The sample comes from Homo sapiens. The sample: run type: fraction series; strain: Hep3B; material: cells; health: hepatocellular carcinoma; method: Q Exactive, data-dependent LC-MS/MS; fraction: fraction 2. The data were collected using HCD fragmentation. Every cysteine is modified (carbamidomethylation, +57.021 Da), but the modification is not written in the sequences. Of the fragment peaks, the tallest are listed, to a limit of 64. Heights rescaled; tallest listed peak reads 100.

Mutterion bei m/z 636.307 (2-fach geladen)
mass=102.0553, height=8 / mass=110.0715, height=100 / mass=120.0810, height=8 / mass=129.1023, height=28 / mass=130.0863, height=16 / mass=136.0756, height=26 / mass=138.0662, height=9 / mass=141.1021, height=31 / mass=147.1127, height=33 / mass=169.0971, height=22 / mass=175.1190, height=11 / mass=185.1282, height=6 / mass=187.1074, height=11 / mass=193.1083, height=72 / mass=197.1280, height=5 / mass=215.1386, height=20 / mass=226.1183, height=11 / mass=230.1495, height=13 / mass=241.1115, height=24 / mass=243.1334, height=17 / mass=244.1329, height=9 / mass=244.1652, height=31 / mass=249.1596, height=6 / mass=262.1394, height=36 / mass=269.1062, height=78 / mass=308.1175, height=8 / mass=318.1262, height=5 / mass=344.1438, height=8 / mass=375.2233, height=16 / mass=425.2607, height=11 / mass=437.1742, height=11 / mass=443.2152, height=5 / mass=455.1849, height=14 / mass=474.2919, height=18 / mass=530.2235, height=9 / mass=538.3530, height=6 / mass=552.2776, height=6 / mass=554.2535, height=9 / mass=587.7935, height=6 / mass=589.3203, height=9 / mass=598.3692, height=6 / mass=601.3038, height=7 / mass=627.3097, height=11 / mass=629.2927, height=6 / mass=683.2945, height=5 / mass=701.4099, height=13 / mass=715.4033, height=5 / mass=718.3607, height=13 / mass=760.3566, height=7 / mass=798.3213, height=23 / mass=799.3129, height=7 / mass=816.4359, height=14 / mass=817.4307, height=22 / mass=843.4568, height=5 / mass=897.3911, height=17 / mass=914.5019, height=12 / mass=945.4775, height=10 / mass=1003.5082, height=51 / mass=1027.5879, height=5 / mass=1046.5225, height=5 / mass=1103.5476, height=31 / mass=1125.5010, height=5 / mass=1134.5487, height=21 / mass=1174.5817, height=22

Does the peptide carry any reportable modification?
The answer is no.

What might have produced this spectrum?
HMWVEDVLDK (0.99)

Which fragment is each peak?
immonium E	102.0553
immonium H	110.0715
y1-H2O	129.1023
y1-NH3	130.0863
y1	147.1127
a2	241.1115
y2	262.1394
b2	269.1062
int. MW	318.1262
int. VED	344.1438
y3	375.2233
b3-H2O	437.1742
int. VEDV	443.2152
b3	455.1849
y4	474.2919
int. WVED	530.2235
b4	554.2535
y5	589.3203
b5	683.2945
y6	718.3607
b6	798.3213
y7	817.4307
b7	897.3911
y8	1003.5082
b9	1125.5010
y9	1134.5487

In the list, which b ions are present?
b2, b3, b4, b5, b6, b7 and b9.

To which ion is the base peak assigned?
The peak at m/z 110.0715 is assigned to immonium H, which represents the immonium ion of histidine.